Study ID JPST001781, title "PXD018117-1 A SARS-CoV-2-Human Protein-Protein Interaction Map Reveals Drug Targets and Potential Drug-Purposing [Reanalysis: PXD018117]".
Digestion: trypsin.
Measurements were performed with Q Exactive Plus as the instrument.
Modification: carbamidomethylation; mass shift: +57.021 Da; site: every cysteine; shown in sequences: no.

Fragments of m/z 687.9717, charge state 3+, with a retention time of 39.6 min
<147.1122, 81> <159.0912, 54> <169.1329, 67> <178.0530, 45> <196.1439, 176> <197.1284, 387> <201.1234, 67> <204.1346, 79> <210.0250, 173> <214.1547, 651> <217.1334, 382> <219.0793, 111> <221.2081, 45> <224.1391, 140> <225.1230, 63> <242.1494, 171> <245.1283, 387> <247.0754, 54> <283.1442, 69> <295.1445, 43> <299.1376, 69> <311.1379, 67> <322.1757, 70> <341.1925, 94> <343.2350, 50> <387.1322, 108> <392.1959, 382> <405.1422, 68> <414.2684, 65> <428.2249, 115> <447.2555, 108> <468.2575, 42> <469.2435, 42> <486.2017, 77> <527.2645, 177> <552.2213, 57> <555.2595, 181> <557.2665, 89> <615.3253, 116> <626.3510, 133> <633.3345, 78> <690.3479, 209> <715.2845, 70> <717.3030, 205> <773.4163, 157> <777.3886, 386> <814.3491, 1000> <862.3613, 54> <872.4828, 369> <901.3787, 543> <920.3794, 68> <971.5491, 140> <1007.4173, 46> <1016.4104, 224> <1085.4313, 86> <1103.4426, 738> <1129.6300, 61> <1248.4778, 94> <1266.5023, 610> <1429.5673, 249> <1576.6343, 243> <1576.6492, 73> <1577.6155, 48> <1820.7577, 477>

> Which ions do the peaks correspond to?
147.1122 = y1+, 204.1346 = y2+, 341.1925 = y3+, 428.2249 = y4+, 557.2665 = y5+, 717.3030 = y6+, 814.3491 = y7+, 901.3787 = y8+, 1016.4104 = y9+, 1103.4426 = y10+, 552.2213 = y10++, 1266.5023 = y11+, 1429.5673 = y12+, 715.2845 = y12++, 1576.6343 = y13+, 862.3613 = y14++, 1820.7577 = y15+, 242.1494 = b2+, 633.3345 = b5+, 1085.4313 = y10-H2O+, 1248.4778 = y11-H2O+, 224.1391 = b2-H2O+, 225.1230 = b2-NH3+, 322.1757 = b3-NH3+, 468.2575 = b4-H2O+, 469.2435 = b4-NH3+, 615.3253 = b5-H2O+, 214.1547 = a2+, 217.1334 = PF-CO internal, 245.1283 = PF internal, 283.1442 = FY-CO internal, 295.1445 = FF internal, 311.1379 = FY internal, 387.1322 = PCE internal, 392.1959 = PFF internal, 555.2595 = PFFY internal

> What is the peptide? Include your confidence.
QLPFFYYSDSPCESHGK
Estimated confidence: near certain, 99%